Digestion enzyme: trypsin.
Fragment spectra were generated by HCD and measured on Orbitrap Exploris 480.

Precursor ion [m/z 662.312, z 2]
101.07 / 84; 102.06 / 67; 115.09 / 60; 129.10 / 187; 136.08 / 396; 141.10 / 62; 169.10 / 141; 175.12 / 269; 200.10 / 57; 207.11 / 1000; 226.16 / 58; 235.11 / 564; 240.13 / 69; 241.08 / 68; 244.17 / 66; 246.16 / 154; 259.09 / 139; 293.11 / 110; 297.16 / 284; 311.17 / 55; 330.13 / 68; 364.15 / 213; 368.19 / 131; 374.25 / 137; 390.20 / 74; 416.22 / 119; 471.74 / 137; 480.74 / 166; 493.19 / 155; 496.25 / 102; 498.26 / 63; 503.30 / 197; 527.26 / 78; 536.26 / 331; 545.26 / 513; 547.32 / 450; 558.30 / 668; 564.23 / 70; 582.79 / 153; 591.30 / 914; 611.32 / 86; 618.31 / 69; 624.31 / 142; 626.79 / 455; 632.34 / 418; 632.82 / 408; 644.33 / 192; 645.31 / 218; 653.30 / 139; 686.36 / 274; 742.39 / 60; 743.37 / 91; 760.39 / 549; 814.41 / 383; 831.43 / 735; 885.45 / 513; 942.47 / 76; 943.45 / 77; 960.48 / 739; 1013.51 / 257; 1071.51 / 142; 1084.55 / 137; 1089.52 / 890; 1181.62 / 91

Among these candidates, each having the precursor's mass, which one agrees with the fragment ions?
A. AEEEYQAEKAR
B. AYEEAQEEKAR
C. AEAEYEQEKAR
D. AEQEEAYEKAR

Option: B; peptide: AYEEAQEEKAR. Counting the matched b and y ions gives 6 for A, 17 for B, 7 for C and 5 for D.

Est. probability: 0.99
Assigned peaks: immonium Q 101.07, immonium E 102.06, immonium Y 136.08, y1 175.12, AQ internal 200.10, a2 207.11, b2 235.11, EE-H2O internal 241.08, y2 246.16, EE internal 259.09, YE internal 293.11, EEA internal 330.13, b3 364.15, y3 374.25, y7 2+ 416.22, y8-H2O 2+ 471.74, y8 2+ 480.74, b4 493.19, y4 503.30, y9-H2O 2+ 536.26, y9 2+ 545.26, b5 564.23, y10 2+ 626.79, y5 632.34, y6-H2O 742.39, y6-NH3 743.37, y6 760.39, y7 831.43, y8-H2O 942.47, y8-NH3 943.45, y8 960.48, y9-H2O 1071.51, y9 1089.52